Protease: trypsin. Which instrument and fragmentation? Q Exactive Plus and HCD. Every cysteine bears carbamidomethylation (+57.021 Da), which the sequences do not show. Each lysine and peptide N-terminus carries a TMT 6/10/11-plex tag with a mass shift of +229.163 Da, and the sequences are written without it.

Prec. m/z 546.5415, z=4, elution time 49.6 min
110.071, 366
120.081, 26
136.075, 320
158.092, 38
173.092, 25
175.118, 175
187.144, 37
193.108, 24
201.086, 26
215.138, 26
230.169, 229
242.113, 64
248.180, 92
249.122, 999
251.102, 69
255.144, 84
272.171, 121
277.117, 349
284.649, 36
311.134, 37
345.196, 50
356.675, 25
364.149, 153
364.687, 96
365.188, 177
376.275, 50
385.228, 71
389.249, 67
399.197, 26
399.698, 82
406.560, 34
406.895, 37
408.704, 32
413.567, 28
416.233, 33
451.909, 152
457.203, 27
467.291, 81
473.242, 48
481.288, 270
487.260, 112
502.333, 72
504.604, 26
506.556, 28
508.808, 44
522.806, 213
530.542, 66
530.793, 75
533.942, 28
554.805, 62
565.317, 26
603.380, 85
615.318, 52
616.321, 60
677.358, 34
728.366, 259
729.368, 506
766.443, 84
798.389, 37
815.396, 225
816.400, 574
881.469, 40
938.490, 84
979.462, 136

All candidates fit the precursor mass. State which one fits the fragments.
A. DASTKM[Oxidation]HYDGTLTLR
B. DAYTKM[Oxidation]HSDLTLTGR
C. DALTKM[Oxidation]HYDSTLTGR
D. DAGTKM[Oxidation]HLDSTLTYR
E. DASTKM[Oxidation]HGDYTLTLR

E - DASTKM[Oxidation]HGDYTLTLR.

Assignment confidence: 99%
Ions assigned: imm(H) (110.071), imm(Y) (136.075), b5++ (481.288), tag ion (230.169), y1 (175.118), y5 (603.380), y6 (766.443), y8 (938.490), precursor-CH4SO++++ 13C (530.793), y4 (502.333), y3 (389.249), precursor-CH4SO++++ (530.542), b6++ (554.805), b1 (345.196), b9+++ (473.242), y7 (881.469), y1-NH3 (158.092), b2 (416.233)